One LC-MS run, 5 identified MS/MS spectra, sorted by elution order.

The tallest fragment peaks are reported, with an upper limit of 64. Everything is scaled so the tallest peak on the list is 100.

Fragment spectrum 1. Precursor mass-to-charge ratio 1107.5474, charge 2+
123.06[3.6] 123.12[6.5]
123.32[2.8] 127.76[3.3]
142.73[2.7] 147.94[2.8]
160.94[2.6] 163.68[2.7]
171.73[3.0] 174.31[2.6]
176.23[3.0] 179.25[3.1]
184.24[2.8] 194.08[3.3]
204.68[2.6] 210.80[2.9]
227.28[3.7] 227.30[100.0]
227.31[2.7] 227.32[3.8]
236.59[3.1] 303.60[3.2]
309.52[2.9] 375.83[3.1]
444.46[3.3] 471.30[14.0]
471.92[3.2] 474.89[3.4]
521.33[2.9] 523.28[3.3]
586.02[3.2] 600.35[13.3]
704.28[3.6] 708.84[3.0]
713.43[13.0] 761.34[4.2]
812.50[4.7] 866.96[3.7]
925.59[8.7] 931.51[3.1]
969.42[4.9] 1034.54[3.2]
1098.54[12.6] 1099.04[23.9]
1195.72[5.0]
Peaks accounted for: 471.30 is y4, 600.35 is y5, 713.43 is y6, 812.50 is y7, 925.59 is y8, 1195.72 is y11, 1098.54 is precursor-H2O++, 1099.04 is precursor-NH3++
Matches:
1. EAEEETTNDNGVLVLEPARK | highly likely, 90%
Neutral mass: 2213.080 Da; Residues the ladder does not order: E1-D9, N10-V12, P17-K20

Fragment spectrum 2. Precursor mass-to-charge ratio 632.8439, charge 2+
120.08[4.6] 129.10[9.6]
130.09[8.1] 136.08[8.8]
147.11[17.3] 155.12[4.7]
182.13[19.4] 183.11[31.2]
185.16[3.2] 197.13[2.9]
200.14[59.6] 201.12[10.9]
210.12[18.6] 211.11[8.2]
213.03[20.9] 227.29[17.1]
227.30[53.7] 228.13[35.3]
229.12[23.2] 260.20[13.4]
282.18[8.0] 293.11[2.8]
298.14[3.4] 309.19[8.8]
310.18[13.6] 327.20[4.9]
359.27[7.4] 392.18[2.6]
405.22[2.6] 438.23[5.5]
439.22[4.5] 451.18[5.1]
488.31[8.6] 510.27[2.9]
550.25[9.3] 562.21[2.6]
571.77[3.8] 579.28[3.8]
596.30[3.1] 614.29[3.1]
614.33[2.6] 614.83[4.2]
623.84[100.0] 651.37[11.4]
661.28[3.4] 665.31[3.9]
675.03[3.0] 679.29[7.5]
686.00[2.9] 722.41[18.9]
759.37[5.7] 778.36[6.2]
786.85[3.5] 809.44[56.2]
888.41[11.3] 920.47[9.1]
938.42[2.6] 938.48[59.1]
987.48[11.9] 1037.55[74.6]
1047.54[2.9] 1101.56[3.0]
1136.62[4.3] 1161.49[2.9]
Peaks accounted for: 147.11 is y1, 260.20 is y2, 359.27 is y3, 488.31 is y4, 651.37 is y5, 722.41 is y6, 809.44 is y7, 405.22 is y7++, 938.48 is y8, 1037.55 is y9, 1136.62 is y10, 228.13 is b2, 327.20 is b3, 129.10 is y1-H2O, 130.09 is y1-NH3, 920.47 is y8-H2O, 510.27 is y9-H2O++, 210.12 is b2-H2O, 211.11 is b2-NH3, 309.19 is b3-H2O, 310.18 is b3-NH3, 438.23 is b4-H2O, 439.22 is b4-NH3, 596.30 is b6-H2O, 759.37 is b7-H2O, 888.41 is b8-H2O, 987.48 is b9-H2O, 200.14 is a2, 623.84 is precursor-H2O++, 201.12 is internal-VE-CO, 229.12 is internal-VE, 293.11 is internal-YE, 392.18 is internal-YEV, 451.18 is internal-ESAY, 136.08 is Imm-Y
Matches:
1. QVVESAYEVIK | almost certain, 99%
Neutral mass: 1263.673 Da; Residues the ladder does not order: none

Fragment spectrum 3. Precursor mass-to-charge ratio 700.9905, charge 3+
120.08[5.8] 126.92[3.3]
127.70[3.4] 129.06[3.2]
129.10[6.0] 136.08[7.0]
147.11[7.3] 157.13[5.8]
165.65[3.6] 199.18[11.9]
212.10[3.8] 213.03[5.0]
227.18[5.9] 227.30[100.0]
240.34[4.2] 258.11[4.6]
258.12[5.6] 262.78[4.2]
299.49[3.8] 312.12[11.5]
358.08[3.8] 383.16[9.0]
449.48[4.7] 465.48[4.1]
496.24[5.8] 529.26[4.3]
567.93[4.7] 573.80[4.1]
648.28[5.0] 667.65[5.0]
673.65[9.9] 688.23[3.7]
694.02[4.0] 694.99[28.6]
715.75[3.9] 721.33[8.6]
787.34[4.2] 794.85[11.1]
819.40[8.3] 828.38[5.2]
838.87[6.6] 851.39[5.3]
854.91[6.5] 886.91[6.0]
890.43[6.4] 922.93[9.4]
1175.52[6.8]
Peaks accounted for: 147.11 is y1, 721.33 is y11++, 794.85 is y12++, 851.39 is y13++, 886.91 is y14++, 258.11 is b2, 129.10 is y1-H2O, 819.40 is y13-CH4SO++, 854.91 is y14-CH4SO++, 312.12 is b3-NH3, 383.16 is b4-NH3, 496.24 is b5-NH3, 838.87 is b14-H2O++, 694.99 is precursor-H2O+++, 136.08 is Imm-Y
Matches:
1. QEAAIM[Oxidation]DYNRDIEEIM[Oxidation]K | highly likely, 90%
Neutral mass: 2099.950 Da; Residues the ladder does not order: Q1-E2, D7-M16

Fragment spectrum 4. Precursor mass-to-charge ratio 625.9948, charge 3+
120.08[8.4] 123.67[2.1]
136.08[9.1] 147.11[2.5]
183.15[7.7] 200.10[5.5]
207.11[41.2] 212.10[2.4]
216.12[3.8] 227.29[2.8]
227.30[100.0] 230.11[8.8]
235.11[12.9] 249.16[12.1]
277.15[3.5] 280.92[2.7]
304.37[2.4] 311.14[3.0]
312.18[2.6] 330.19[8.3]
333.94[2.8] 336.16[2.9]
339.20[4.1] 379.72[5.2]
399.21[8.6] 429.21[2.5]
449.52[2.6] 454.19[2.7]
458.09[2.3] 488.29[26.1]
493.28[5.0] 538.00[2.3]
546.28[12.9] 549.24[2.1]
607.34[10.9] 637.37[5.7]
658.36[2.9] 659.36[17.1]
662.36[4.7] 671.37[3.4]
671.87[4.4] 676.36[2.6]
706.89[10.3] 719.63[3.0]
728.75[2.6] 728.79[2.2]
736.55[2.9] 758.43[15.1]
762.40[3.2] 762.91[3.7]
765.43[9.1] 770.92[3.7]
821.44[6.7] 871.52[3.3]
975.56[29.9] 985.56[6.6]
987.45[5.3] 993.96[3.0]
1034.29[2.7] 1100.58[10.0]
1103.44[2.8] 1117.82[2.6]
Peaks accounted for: 312.18 is y2, 399.21 is y3, 546.28 is y4, 659.36 is y5, 330.19 is y5++, 758.43 is y6, 379.72 is y6++, 871.52 is y7, 985.56 is y9, 493.28 is y9++, 1100.58 is y10, 607.34 is y11++, 671.37 is y12++, 706.89 is y13++, 770.92 is y14++, 821.44 is y15++, 235.11 is b2, 336.16 is b3, 662.36 is y12-H2O++, 762.40 is y14-NH3++, 987.45 is b10-H2O, 207.11 is a2, 200.10 is internal-QA, 212.10 is internal-TQ-H2O, 230.11 is internal-TQ, 429.21 is internal-TQAQ, 120.08 is Imm-F, 671.87 is y12++ isotope, 762.91 is y14-NH3++ isotope
Matches:
1. SFTQAQLDGGLVLFSHR | almost certain, 99%
Neutral mass: 1874.963 Da; Residues the ladder does not order: S1-F2, H16-R17

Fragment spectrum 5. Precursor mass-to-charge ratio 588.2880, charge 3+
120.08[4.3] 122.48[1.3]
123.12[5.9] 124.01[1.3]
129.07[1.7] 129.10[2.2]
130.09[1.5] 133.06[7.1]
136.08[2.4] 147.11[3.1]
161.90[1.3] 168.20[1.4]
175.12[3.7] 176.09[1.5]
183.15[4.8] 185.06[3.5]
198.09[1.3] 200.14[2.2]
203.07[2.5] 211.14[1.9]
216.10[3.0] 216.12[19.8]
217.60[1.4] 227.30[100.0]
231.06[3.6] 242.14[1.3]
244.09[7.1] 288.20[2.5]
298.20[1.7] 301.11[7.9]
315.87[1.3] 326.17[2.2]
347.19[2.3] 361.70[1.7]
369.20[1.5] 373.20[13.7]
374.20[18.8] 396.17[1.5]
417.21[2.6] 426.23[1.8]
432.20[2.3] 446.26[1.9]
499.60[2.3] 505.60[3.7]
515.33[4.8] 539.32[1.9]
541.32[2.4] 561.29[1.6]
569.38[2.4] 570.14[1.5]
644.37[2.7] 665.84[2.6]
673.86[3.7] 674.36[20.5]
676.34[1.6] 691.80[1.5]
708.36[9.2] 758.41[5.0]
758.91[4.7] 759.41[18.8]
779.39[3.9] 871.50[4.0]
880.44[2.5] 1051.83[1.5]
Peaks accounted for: 147.11 is y1, 347.19 is y3, 446.26 is y4, 561.29 is y5, 708.36 is y6, 779.39 is y7, 880.44 is y8, 231.06 is b2, 129.10 is y1-H2O, 130.09 is y1-NH3, 203.07 is a2, 120.08 is Imm-F
Matches:
1. DDPLTNLNTAFDVAEK | highly likely, 90%
Neutral mass: 1761.842 Da; Residues the ladder does not order: P3-N8, A14-E15

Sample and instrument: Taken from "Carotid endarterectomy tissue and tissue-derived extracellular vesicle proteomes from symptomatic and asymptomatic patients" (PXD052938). Taxon: Homo sapiens. The peptides come from proteins digested with trypsin. The instrument was Orbitrap Exploris 480, and the fragmentation method was HCD.